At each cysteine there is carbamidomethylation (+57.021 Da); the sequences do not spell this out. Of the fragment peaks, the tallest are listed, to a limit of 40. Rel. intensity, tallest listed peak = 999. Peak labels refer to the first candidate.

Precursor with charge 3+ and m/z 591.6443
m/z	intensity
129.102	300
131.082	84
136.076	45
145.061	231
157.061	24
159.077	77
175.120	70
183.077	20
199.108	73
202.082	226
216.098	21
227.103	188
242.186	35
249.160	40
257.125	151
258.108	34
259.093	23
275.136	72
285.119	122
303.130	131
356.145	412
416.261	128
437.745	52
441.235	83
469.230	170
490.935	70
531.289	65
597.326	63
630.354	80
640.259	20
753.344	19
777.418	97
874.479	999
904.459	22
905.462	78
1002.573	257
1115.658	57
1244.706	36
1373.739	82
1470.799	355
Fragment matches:
- 175.120: y(1)+ +R
- 416.261: y(3)+ +QL
- 531.289: y(4)+ +D
- 630.354: y(5)+ +V
- 777.418: y(6)+ +F
- 874.479: y(7)+ +P
- 437.745: y(7)++
- 1002.573: y(8)+ +K
- 1115.658: y(9)+ +I
- 1244.706: y(10)+ +E
- 1373.739: y(11)+ +E
- 1470.799: y(12)+ +P
- 145.061: b(2)+ +SG
- 202.082: b(3)+ +G
- 303.130: b(4)+ +T
- 285.119: b(4)-H2O+
- 640.259: b(7)-H2O+
- 753.344: b(8)-H2O+
- 275.136: a(4)+
- 131.082: internal-GT-CO
- 159.077: internal-GT
- 199.108: internal-TP
- 216.098: internal-GGT
- 227.103: internal-PE
- 242.186: internal-IK
- 259.093: internal-EE
- 356.145: internal-PEE
- 469.230: internal-PEEI
- 597.326: internal-PEEIK
Possible sequences:
1. SGGTPEEIKPFVDQLR - very high, 99%
Modifications: none | Elemental formula: C78H125N21O26 | Monoisotopic mass: 1771.9105 Da | Bonds covered: 13 of 15 | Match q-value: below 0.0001 | From protein: Putative pre-mRNA processing ribonucleoprotein, snoRNA-binding domain (NVIE_017460, A0A060HHE1) | Species: Nitrososphaera viennensis | Observed mass: 1771.911 Da

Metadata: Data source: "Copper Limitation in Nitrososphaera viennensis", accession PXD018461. The material is from Nitrososphaera viennensis EN76. The digest was prepared with trypsin. The mass spectrometer used for acquisition was Q Exactive Plus. Multiply charged fragments may be listed at their singly charged m/z, since the data were charge-deconvoluted.